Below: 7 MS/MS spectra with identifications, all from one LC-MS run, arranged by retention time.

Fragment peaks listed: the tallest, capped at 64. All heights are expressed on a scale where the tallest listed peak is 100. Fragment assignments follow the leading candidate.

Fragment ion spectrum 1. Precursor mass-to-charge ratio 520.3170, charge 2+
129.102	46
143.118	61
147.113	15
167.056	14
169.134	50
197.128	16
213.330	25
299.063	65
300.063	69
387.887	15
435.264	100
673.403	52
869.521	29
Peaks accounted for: 147.113: y1 +K, 673.403: y6, 869.521: y8 +PV, 435.264: y8(2+), 129.102: y1-18, 143.118: a2, 169.134: int(PV-28), 197.128: int(PV)
Shortlist:
1. VAPVVDRGVK (highly likely, 90%)
Modified residues: none | Chemical formula: C46H82N14O13 | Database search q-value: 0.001

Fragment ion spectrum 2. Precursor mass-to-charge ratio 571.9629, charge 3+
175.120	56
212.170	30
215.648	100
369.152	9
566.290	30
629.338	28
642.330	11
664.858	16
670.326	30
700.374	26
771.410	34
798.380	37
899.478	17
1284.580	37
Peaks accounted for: 175.120: y1 +R, 215.648: y3(2+) +RV, 664.858: y12(2+), 670.326: b6, 798.380: b7 +Q, 1284.580: b12, 629.338: y5-17, 700.374: y6-17, 771.410: y7-17, 899.478: y8-17, 369.152: b3-17, 642.330: a6, 566.290: precursor-17(3+)
Shortlist:
1. NDRGQVQQAATDRVR (highly likely, 90%)
Modified residues: none | Chemical formula: C67H116N28O25 | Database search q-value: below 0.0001

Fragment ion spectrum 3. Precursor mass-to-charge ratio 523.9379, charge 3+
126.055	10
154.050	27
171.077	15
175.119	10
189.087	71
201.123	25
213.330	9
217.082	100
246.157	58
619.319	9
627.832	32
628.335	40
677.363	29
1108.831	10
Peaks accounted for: 175.119: y1 +R, 246.157: y2 +A, 627.832: y11(2+), 677.363: y12(2+) +V, 217.082: b2 +SE, 619.319: y11-17(2+), 189.087: a2, 201.123: int(VT), 628.335: y11(2+) M+1
Shortlist:
1. SEVTVTVRGEHEAR (highly likely, 90%)
Modified residues: none | Chemical formula: C64H108N22O24 | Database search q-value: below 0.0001

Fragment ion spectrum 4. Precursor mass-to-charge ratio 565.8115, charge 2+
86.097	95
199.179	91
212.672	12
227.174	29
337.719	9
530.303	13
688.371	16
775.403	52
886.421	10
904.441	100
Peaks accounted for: 530.303: y5, 688.371: y7 +SA, 775.403: y8 +S, 904.441: y9 +E, 227.174: b2 +II, 199.179: a2, 86.097: immonium L/I
Shortlist:
1. IIESSAGNLAR (highly likely, 90%)
Modified residues: none | Chemical formula: C47H83N15O17 | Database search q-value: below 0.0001

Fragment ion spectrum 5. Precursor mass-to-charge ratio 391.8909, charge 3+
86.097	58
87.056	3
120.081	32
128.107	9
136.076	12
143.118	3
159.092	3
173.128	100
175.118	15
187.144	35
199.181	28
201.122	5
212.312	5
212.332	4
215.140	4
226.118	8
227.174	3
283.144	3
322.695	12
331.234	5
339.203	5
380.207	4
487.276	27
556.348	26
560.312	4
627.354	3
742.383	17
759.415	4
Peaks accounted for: 175.118: y1 +R, 322.695: y5(2+), 759.415: y6 +D, 380.207: y6(2+), 487.276: y8(2+) +TI, 201.122: b2 +SI, 627.354: y5-17, 742.383: y6-17, 173.128: a2, 187.144: int(IT-28), 215.140: int(IT), 86.097: immonium L/I
Shortlist:
1. SITIDAIRER (highly likely, 90%)
Modified residues: none | Chemical formula: C49H88N16O17 | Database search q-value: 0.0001

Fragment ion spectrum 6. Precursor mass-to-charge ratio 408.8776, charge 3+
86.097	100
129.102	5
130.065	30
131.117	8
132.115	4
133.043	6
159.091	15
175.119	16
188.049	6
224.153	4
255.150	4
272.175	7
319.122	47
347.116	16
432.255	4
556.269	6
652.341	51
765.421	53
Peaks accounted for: 175.119: y1 +R, 432.255: y3 +KE, 652.341: y5 +GY, 765.421: y6 +L, 556.269: y8(2+) +C[Carbamidomethyl]W, 319.122: int(C[Carbamidomethyl]W-28), 347.116: int(C[Carbamidomethyl]W), 86.097: immonium L/I, 133.043: immonium C(cam), 159.091: immonium W
Shortlist:
1. IC[Carbamidomethyl]WLGYKER (almost certain, 99%)
Modified residues: carbamidomethylation on C2 | Chemical formula: C56H85N15O14S | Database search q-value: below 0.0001

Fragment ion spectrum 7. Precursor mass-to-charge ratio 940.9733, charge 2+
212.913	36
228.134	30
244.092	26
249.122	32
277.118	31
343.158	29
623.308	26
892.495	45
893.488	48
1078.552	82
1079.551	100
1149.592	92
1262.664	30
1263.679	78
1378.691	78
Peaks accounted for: 623.308: y5, 892.495: y8 +GVI, 1078.552: y10 +AD, 1149.592: y11 +A, 1262.664: y12 +L, 277.118: b2 +EF, 249.122: a2, 228.134: int(VQ), 244.092: int(QD), 343.158: int(VQD), 1079.551: y10 M+1
Shortlist:
1. EFVQDLAADGVIYGEVR (highly likely, 90%)
Modified residues: none | Chemical formula: C84H129N21O28 | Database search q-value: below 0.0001

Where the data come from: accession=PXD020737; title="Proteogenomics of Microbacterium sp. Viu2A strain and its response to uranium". Material from Microbacterium sp. was analysed. Shotgun proteomics of the bacterium Microbacterium sp. Viu2A exposed to 10 µM uranyl nitrate versus an unexposed control. Cells were sampled 30 min, 4 h and 24 h after exposure, and proteins were identified against a database derived from the strain's complete genome. Recorded for this sample: strain: Viu2A. Protein digestion was performed with trypsin. Source instrument: Q Exactive HF.